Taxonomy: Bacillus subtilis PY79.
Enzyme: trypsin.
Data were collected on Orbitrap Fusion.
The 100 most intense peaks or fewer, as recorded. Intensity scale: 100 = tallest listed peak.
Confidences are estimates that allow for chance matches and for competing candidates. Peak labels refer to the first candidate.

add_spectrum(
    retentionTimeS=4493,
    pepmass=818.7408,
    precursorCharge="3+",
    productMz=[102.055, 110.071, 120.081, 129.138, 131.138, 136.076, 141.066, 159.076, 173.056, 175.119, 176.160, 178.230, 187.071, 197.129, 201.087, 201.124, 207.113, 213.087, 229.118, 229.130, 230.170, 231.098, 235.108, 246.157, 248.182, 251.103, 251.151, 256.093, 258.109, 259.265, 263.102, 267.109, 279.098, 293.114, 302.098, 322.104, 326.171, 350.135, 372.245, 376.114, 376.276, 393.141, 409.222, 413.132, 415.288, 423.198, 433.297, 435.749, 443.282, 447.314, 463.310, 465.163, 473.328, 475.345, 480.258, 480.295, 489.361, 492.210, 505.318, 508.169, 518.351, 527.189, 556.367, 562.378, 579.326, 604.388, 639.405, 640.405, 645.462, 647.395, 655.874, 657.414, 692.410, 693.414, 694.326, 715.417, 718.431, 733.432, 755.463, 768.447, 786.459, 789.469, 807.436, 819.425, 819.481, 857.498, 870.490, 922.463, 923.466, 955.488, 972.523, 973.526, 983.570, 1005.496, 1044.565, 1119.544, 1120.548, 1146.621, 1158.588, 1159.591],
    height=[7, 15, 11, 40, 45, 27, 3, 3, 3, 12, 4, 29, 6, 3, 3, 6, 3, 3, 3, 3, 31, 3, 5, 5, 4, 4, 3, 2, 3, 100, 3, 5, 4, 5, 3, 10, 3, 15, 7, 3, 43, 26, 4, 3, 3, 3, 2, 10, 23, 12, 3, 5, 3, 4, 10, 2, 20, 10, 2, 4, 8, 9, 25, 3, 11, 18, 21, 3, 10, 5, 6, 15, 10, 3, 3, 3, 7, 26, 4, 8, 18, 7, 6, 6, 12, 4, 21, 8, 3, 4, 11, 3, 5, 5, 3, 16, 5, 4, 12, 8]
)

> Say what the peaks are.
175.119 y1 | 246.157 y2 | 409.222 y3 | 480.258 y4 | 579.326 y5 | 692.410 y6 | 807.436 y7 | 922.463 y8 | 372.245 b2 | 443.282 b3 | 556.367 b4 | 657.414 b5 | 786.459 b6 | 857.498 b7 | 972.523 b8 | 1158.588 b10 | 229.130 y2-NH3 | 1005.496 y9-CH4SO | 1119.544 y10-CH4SO | 639.405 b5-H2O | 768.447 b6-H2O | 415.288 a3 | 258.109 internal-ADA | 302.098 internal-DAD | 102.055 immonium E | 136.076 immonium Y | 230.170 cleaved tag | 129.138 reporter ion | 131.138 reporter ion | 640.405 b5-H2O M+1 | 693.414 y6 M+1 | 923.466 y8 M+1 | 973.526 b8 M+1 | 1120.548 y10-CH4SO M+1 | 1159.591 b10 M+1

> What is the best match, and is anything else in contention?
(tmt)-AAALTEADADLNM(ox)DDIVAYAR (confidence 99%)

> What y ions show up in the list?
y1, y2, y3, y4, y5, y6, y7 and y8.

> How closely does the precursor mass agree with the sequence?
Theoretical m/z 818.7388; mass error +2.4 ppm.

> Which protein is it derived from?
Heptaprenylglyceryl phosphate synthase (pcrB, O34790), residues 127 to 147.

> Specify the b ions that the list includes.
b2, b3, b4, b5, b6, b7, b8 and b10.